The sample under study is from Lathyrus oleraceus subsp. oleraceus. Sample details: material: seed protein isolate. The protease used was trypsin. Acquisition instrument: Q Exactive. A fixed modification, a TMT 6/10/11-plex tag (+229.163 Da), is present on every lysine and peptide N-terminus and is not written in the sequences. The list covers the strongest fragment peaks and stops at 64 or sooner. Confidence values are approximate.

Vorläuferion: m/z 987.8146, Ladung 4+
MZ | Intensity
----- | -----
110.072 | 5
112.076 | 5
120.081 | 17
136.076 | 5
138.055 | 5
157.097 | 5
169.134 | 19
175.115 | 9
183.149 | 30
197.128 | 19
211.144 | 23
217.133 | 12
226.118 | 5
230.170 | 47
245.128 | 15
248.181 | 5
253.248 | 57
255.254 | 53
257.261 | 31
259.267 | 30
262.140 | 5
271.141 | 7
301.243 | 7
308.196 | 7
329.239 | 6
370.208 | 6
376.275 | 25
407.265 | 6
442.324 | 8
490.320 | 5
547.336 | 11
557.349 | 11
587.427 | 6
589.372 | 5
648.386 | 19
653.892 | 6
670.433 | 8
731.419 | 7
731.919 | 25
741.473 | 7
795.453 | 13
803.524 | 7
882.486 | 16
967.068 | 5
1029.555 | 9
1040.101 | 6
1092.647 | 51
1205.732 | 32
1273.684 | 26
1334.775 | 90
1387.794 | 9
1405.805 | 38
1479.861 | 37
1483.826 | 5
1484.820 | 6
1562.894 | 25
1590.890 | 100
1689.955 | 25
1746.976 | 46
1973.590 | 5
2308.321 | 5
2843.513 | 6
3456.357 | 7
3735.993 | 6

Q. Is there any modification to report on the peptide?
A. None to report.

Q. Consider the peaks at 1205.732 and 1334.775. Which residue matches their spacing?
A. Subtraction gives 129.043, which matches the residue mass of glutamate (E) (129.043).

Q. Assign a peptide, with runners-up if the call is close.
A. KFQTEIEAGQVGVNVPIPVPLPFFSFTGNK
Estimated probability: 99%

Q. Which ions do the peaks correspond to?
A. 1590.890: b10 | 1334.775: b7 | 1092.647: b5 | 230.170: cleaved tag | 1746.976: b12 | 1405.805: b8 | 1205.732: b6 | 183.149: internal PI-CO | 1273.684: y9 | 731.919: b9^2 | 1689.955: b11 | 1562.894: a10 | 376.275: y1 | 211.144: internal PI | 169.134: internal VP-CO | 197.128: internal VP | 648.386: y4 | 120.081: imm(F) | 882.486: y6 | 245.128: internal PF | 795.453: y5 | 217.133: internal PF-CO | 547.336: y3 | 1387.794: b8-H2O | 1029.555: y7 | 308.196: internal PIP | 271.141: internal GVN | 370.208: internal VGVN | 1484.820: y11+i | 587.427: b1 | 407.265: internal VPIP | 1483.826: y11 | 490.320: y2 | 157.097: internal VG

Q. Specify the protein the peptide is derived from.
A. methylmalonate-semialdehyde dehydrogenase (CoA acylating) (KIW84_072668, A0A9D4VLW2, Pisum sativum), residues 494 to 523.